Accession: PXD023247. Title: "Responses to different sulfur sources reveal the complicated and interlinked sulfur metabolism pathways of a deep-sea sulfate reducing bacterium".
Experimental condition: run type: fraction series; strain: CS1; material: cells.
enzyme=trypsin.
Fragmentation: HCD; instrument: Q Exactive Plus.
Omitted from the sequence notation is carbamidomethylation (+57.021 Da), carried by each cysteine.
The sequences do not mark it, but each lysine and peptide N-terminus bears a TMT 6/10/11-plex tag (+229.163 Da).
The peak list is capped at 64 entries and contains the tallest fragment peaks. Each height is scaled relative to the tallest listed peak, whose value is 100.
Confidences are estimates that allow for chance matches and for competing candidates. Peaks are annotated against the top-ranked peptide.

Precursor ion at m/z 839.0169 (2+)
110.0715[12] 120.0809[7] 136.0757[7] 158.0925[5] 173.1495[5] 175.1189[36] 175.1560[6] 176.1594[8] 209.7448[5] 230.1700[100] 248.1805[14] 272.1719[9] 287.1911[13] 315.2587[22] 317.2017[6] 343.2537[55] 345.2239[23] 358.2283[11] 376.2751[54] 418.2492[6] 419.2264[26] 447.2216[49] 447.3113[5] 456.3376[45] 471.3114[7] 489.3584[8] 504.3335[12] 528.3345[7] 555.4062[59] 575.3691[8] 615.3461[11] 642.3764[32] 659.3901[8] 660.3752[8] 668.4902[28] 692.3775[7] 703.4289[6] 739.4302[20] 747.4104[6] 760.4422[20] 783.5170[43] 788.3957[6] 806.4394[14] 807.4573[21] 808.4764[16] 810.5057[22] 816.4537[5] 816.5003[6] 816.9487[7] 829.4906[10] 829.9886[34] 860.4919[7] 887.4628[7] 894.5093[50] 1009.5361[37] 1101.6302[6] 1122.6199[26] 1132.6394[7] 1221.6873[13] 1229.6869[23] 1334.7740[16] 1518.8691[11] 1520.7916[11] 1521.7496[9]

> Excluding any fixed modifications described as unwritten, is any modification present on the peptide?
Yes, specifically deamidation on N5.

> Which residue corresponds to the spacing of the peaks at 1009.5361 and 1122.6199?
For a gap of 113.0838, the match is leucine or isoleucine (L/I), with residue mass 113.0841.

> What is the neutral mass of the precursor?
It comes to 1676.019 Da, via (m/z − 1.00728) × 2.

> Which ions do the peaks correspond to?
y1 +K 376.2751, y2 +I 489.3584, y7 894.5093, y8 +N(+0.98) 1009.5361, y9 +I 1122.6199, y10 +V 1221.6873, y11 +L 1334.7740, b1 +I 343.2537, b2 +L 456.3376, b3 +V 555.4062, b4 +I 668.4902, b5 +N(+0.98) 783.5170, b9 1101.6302, a1 315.2587, cleaved tag 230.1700

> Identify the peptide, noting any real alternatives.
1. ILVIN(+0.98)SGSSSIK: 0.99

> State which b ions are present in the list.
b1, b2, b3, b4, b5 and b9.